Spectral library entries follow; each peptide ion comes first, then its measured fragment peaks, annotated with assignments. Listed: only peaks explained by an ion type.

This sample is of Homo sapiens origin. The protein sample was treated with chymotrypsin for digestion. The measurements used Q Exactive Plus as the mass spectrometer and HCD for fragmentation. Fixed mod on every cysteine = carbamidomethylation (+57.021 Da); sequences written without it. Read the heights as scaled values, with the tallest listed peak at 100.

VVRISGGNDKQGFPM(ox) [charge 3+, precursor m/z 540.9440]
120.0808  27 immonium F
166.0529  22 y1
171.1486  7 a2
199.1073  23 y2-CH4SO
226.1545  7 b4-NH3²⁺
263.1056  100 y2
519.6109  7 prec-CH4SO³⁺
519.9451  9 prec-CH4SO³⁺ 13C
555.3635  5 b5
568.8105  8 b11-H2O²⁺
577.8163  6 b11²⁺
606.3265  8 b12²⁺
671.3502  10 b13-NH3²⁺
679.8582  5 b13²⁺
783.4460  6 b8
898.4716  19 b9
Certainty: 99%